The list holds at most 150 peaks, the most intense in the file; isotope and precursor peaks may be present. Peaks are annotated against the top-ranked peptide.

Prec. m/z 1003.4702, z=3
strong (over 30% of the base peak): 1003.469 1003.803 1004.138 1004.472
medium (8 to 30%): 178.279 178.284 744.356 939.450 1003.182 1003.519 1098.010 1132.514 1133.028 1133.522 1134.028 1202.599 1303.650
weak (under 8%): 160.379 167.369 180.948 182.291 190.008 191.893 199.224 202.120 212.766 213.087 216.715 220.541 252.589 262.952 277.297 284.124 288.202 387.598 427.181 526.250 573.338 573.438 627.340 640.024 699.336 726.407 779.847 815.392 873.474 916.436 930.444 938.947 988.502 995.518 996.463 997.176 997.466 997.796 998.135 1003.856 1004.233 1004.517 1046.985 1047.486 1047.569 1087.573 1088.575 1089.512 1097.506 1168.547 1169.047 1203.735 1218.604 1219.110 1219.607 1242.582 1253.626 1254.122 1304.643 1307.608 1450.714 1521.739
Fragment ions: y2+ at 288.202; y5+ at 627.340; y6+ at 726.407; y7+ at 873.474; y8+ at 988.502; y9+ at 1087.573; y10+ at 1202.599; y11+ at 1303.650; y12+ at 1450.714; y13+ at 1521.739; y16++ at 938.947; y17++ at 996.463; y18++ at 1046.985; y19++ at 1097.506; y21++ at 1168.547; b3+ at 284.124; b5+ at 526.250; b7+ at 744.356; b8+ at 815.392; b9+ at 916.436; b11+ at 1132.514; precursor-H2O+++ at 997.466; precursor+++ at 1003.469; internal-PD at 213.087; internal-PEEA at 427.181; y16++ 13C at 939.450; precursor-H2O+++ 13C at 997.796; precursor-H2O+++ 13C2 at 998.135; precursor+++ 13C at 1003.803; precursor+++ 13C2 at 1004.138; precursor+++ 13C3 at 1004.472; y18++ 13C at 1047.486; y9+ 13C at 1088.575; y19++ 13C at 1098.010; b11+ 13C at 1133.522; y21++ 13C at 1169.047; y11+ 13C at 1304.643
Match: APDIEFAATTDPEEAFTDVDFVMAHIR, probability 0.98
Elemental formula: C134H198N32O45S | Error: -0.7 ppm | Share of listed intensity explained: 69% | Source protein: Maltose-6'-phosphate glucosidase (glvA, P54716)

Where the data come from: The biological source of the sample is Bacillus subtilis subsp. subtilis str. 168. Cells crosslinked in suspension with DSSO, lysed; soluble proteome fractionated by protein SEC into pools; tryptic digestion; crosslinked peptides enriched by SCX and separated by peptide SEC; Orbitrap Fusion Lumos or Q Exactive HF LC-MS/MS. Recorded for this sample: strain: 168; material: cells, soluble proteome; treatment: in-cell crosslinking with DSSO; extract: crosslinked peptides enriched by cation exchange and size exclusion chromatography. Protease used: trypsin. The experiment used Orbitrap Fusion Lumos as its mass spectrometer.